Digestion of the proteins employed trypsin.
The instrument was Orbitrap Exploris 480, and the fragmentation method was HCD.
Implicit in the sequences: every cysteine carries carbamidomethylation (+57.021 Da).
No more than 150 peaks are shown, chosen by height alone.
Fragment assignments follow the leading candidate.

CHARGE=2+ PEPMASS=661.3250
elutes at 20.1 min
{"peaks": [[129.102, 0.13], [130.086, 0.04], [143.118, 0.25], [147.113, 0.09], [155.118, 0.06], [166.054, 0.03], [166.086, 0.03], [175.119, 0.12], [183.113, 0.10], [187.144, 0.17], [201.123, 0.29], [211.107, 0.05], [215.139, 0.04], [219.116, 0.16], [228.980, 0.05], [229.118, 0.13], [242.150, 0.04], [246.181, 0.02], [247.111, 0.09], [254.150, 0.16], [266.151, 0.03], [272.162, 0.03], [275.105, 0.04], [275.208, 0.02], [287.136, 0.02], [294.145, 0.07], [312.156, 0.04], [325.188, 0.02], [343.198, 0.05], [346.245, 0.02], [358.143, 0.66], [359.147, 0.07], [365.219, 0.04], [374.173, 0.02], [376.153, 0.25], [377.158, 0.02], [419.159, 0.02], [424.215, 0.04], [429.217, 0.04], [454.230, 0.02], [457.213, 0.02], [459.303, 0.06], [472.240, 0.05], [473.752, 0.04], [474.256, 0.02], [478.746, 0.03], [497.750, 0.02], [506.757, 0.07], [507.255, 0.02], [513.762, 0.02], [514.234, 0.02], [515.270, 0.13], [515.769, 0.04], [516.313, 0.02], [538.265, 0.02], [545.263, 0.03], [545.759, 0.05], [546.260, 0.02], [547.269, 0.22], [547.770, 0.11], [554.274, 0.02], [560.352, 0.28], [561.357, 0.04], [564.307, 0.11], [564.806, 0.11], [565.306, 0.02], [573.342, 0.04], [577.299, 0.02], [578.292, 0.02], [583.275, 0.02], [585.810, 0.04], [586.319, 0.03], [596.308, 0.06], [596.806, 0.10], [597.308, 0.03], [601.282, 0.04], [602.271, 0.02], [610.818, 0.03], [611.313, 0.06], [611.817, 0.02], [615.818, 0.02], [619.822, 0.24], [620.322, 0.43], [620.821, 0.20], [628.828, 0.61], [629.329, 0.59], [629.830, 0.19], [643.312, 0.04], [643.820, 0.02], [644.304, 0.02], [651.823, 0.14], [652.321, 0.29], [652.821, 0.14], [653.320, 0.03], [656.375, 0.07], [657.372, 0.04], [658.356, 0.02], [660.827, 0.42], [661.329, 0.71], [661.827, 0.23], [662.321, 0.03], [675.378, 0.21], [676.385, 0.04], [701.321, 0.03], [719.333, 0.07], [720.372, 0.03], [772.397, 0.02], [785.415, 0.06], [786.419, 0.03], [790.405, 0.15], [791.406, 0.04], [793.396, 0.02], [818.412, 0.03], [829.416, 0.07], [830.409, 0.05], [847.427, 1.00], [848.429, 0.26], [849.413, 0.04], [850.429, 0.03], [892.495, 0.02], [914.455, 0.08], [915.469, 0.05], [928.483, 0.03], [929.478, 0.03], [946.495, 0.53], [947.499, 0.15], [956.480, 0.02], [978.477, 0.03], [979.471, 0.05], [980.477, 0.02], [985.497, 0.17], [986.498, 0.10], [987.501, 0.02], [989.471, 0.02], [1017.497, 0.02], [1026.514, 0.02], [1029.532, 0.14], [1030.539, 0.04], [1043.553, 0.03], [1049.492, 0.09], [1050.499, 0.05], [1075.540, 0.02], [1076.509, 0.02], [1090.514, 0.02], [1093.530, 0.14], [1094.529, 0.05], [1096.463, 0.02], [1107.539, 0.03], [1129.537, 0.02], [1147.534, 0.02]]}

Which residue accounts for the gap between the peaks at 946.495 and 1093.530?
Difference 147.035, in line with methionine (M) with oxidation (residue mass 147.035).

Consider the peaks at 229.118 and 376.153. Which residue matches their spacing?
Subtraction gives 147.035, which matches the residue mass of methionine (M) with oxidation (147.035).

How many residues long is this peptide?
The peptide is 12 residues long.

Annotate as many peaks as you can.
147.113	y_1
246.181	y_2
459.303	y_4
560.352	y_5
675.378	y_6
790.405	y_7
847.427	y_8
424.215	y_8++
946.495	y_9
473.752	y_9++
1093.530	y_10
547.269	y_10++
596.806	y_11++
229.118	b_2
376.153	b_3
129.102	y_1-H2O
130.086	y_1-NH3
658.356	y_6-NH3
772.397	y_7-H2O
829.416	y_8-H2O
928.483	y_9-H2O
1029.532	y_10-CH4SO
1076.509	y_10-NH3
515.270	y_10-CH4SO++
538.265	y_10-H2O++
564.806	y_11-CH4SO++
211.107	b_2-H2O
312.156	b_3-CH4SO
358.143	b_3-H2O
457.213	b_4-H2O
514.234	b_5-H2O
583.275	b_6-CH4SO
201.123	a_2
629.329	precursor-CH4SO++
652.321	precursor-H2O++
661.329	precursor++
219.116	int VM(ox)-CO
247.111	int VM(ox)
419.159	int M(ox)VGD
359.147	b_3-H2O isotope
377.158	b_3 isotope
474.256	y_9++ isotope
515.769	y_10-CH4SO++ isotope
547.770	y_10++ isotope
561.357	y_5 isotope
565.306	y_11-CH4SO++ isotope
597.308	y_11++ isotope
629.830	precursor-CH4SO++ isotope
652.821	precursor-H2O++ isotope
653.320	precursor-H2O++ 2nd isotope
661.827	precursor++ isotope
676.385	y_6 isotope
791.406	y_7 isotope
848.429	y_8 isotope
929.478	y_9-H2O isotope
947.499	y_9 isotope
1030.539	y_10-CH4SO isotope
1094.529	y_10 isotope

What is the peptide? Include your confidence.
{"EVM(ox)VGDDTGRVK": "99%"}

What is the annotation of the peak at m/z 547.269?
The signal at m/z 547.269 is annotated y_10++: the last 10 residues (MVGDDTGRVK), charge 2+.